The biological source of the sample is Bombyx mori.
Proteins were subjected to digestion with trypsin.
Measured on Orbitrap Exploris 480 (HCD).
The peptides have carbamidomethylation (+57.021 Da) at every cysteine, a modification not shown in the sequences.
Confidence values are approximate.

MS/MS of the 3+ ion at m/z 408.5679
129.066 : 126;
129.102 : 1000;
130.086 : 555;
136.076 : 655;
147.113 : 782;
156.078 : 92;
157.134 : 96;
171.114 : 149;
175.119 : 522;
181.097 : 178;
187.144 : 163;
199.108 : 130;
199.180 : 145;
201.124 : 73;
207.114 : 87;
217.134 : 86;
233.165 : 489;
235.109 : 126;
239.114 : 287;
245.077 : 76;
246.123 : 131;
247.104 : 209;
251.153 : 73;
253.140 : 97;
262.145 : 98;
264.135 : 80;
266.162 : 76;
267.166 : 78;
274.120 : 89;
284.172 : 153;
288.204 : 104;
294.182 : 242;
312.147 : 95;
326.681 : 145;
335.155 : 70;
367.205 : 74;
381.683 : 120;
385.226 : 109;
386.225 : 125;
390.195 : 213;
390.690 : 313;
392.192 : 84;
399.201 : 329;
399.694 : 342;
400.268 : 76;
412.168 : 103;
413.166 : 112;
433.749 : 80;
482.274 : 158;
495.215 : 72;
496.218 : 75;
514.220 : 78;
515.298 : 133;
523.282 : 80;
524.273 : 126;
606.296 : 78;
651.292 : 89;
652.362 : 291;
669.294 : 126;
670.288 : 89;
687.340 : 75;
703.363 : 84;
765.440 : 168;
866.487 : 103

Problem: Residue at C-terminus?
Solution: Lysine, written K.

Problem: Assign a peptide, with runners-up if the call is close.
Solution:
1. FIPTIHDRPK	99%

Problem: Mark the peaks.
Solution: 129.102 -> y1-H2O, 130.086 -> y1-NH3, 147.113 -> y1, 233.165 -> a2, 326.681 -> y5^2+, 400.268 -> y3, 433.749 -> y7^2+, 482.274 -> y8^2+, 515.298 -> y4, 652.362 -> y5, 765.440 -> y6, 866.487 -> y7

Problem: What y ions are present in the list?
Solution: y1, y3, y4, y5, y6, y7 and y8.

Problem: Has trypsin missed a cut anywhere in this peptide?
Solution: The peptide contains none.

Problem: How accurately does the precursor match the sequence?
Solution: Calculated m/z 408.5680 implies an error of -0.3 ppm.